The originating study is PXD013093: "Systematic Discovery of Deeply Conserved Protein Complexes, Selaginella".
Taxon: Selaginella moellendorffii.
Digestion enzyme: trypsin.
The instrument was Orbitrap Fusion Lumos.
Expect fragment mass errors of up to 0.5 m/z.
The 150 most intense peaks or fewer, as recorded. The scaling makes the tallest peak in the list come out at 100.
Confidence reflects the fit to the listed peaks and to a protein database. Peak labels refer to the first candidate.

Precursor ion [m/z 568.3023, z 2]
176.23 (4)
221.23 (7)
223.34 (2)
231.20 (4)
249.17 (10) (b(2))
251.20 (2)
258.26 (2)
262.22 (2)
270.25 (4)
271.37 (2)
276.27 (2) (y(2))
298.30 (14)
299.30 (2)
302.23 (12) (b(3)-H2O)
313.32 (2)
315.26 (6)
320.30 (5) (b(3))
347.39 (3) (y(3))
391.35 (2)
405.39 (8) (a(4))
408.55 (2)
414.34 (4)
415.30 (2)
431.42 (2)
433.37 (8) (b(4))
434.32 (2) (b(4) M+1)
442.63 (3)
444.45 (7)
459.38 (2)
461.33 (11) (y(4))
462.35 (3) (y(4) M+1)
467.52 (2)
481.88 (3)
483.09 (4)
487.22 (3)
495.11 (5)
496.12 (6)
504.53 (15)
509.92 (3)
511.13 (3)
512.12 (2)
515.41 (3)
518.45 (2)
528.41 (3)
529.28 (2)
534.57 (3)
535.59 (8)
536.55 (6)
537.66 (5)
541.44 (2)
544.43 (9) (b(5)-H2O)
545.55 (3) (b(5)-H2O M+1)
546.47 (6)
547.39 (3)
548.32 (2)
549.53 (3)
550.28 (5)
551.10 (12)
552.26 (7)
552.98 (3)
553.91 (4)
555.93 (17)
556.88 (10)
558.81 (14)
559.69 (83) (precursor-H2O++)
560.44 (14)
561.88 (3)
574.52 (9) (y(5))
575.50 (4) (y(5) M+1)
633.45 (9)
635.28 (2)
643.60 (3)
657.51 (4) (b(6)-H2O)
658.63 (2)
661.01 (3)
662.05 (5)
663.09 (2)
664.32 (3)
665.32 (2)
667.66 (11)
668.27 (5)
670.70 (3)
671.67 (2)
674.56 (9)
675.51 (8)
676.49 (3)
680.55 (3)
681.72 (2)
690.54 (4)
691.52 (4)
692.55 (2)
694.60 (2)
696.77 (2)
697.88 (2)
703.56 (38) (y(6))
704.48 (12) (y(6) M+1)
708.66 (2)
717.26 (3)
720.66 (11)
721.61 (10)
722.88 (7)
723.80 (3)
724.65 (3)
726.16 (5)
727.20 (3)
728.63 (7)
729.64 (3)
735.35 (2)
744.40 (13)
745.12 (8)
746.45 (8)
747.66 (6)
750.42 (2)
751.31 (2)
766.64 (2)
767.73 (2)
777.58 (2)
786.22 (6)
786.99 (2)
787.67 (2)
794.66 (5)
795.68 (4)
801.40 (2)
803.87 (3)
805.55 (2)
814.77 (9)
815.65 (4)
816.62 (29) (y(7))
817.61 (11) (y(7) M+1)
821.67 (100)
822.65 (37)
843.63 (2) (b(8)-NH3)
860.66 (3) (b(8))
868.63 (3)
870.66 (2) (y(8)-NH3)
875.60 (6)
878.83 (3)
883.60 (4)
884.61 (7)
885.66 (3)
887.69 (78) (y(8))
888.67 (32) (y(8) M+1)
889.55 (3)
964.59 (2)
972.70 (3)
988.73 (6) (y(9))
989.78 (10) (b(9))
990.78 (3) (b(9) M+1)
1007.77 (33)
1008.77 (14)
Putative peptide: FTALELNAEK (99%)
Elemental formula: C51H82N12O17
Calculated monoisotopic mass: 1134.5921 Da
Mass error: -1.8 ppm
Explained intensity: 36%
Protein match: CPYC type glutaredoxin (GRXc2-1_1, D8QQY2)
Position in protein: 38-47
Species: Selaginella moellendorffii
Measured neutral mass: 1134.590 Da
Residues the ladder does not order: none